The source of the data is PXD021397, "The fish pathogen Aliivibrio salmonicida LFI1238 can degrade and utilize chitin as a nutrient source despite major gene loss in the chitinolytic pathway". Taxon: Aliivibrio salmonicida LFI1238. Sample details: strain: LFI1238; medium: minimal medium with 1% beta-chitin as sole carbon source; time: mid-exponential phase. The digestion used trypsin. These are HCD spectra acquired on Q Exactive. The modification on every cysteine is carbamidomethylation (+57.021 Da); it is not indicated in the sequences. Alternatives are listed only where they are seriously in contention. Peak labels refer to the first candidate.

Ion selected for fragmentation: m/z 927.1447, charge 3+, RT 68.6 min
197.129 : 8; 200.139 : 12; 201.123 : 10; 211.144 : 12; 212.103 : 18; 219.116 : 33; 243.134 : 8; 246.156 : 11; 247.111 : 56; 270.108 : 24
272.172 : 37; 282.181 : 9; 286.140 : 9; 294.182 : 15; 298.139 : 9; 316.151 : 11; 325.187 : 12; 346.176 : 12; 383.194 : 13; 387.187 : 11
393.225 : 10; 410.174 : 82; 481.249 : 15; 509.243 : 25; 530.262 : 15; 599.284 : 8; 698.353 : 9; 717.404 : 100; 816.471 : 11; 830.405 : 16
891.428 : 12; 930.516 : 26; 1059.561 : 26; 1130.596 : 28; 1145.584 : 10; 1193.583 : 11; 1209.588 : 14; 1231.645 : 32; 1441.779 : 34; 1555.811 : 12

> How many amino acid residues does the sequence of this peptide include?
A total of 25 residues.

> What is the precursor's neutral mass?
First m/z − 1.00728, then × 3: 2778.412 Da.

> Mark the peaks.
246.156: y2+ | 393.225: y3+ | 717.404: y6+ | 816.471: y7+ | 930.516: y8+ | 1059.561: y9+ | 1130.596: y10+ | 1231.645: y11+ | 1441.779: y13+ | 1555.811: y14+ | 247.111: b2+ | 410.174: b3+ | 509.243: b4+ | 891.428: b8+ | 346.176: b3-CH4SO+ | 219.116: a2+ | 481.249: a4+ | 197.129: int VP | 211.144: int PL | 212.103: int NP | 270.108: int PGD | 286.140: int GDL | 325.187: int NPL | 383.194: int PGDL | 530.262: int PGDLF

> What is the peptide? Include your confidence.
- M(+15.99)VYVPGDLFSVNPLTAENVPNLFAR [very high]

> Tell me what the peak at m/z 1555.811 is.
Ion: y14+. m/z: 1555.811. Corresponds to the last 14 residues (NPLTAENVPNLFAR), charge 1+.

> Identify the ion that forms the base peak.
The peak at m/z 717.404 is the ion y6+, which here means the last 6 residues (PNLFAR), charge 1+.